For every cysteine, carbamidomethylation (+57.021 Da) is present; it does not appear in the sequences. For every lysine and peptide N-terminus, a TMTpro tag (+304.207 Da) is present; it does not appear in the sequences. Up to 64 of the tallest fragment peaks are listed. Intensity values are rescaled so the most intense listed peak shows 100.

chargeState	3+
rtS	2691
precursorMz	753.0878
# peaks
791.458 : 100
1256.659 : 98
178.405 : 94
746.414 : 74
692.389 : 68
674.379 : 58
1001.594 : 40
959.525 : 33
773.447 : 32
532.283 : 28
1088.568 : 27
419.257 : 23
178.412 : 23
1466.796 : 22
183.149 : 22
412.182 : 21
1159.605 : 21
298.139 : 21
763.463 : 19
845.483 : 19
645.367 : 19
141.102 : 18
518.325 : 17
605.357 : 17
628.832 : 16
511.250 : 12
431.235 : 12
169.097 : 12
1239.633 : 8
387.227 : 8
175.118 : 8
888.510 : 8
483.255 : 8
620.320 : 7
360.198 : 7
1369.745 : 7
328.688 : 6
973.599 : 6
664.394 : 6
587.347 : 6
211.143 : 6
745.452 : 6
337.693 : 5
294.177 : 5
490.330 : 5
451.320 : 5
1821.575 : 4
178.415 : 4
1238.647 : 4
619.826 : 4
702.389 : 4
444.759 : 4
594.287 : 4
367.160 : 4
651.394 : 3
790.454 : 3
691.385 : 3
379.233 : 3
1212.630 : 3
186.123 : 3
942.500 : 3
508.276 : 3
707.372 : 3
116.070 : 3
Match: NVSSVPLPAENVTITAGQR
Posterior probability: 0.99
Other contenders: none found
Modifications: only the fixed ones
Elemental formula: C91[13C]7H166N26[15N]2O32
Theoretical neutral mass: 2256.2398 Da
Matched intensity: 82%
Cleavages seen: 17 of 18
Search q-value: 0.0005
Peptide ends: one end was not made by the enzyme
Order not fixed by the main ion series: G17-Q18
Explained peaks: 141.102 (int(PA-28)), 169.097 (int(PA)), 175.118 (y1), 183.149 (int(PL-28)), 211.143 (int(PL)), 298.139 (int(PAE)), 360.198 (y3), 379.233 (int(PLPA)), 412.182 (int(PAEN)), 419.257 (b1), 431.235 (y4), 490.330 (a2), 508.276 (int(PLPAE)), 511.250 (int(PAENV)), 518.325 (b2), 532.283 (y5), 587.347 (b3-18), 605.357 (b3), 619.826 (y12-18^2), 620.320 (y12-17^2), 628.832 (y12^2), 645.367 (y6), 664.394 (a4), 674.379 (b4-18), 692.389 (b4), 746.414 (y7), 763.463 (a5), 773.447 (b5-18), 791.458 (b5), 845.483 (y8), 888.510 (b6), 942.500 (y9-17), 959.525 (y9), 973.599 (a7), 1001.594 (b7), 1088.568 (y10), 1159.605 (y11), 1238.647 (y12-18), 1239.633 (y12-17), 1256.659 (y12), 1369.745 (y13), 1466.796 (y14)

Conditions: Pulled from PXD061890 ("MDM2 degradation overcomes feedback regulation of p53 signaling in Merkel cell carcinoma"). Sample source (organism): Homo sapiens. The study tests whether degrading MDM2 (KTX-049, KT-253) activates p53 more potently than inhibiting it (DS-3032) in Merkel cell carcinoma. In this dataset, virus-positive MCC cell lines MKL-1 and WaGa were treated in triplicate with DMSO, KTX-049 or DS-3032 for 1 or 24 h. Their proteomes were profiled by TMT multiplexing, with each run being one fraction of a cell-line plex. Proteolytic enzyme: trypsin. The spectra come from Orbitrap Fusion Lumos, and fragmentation was by HCD.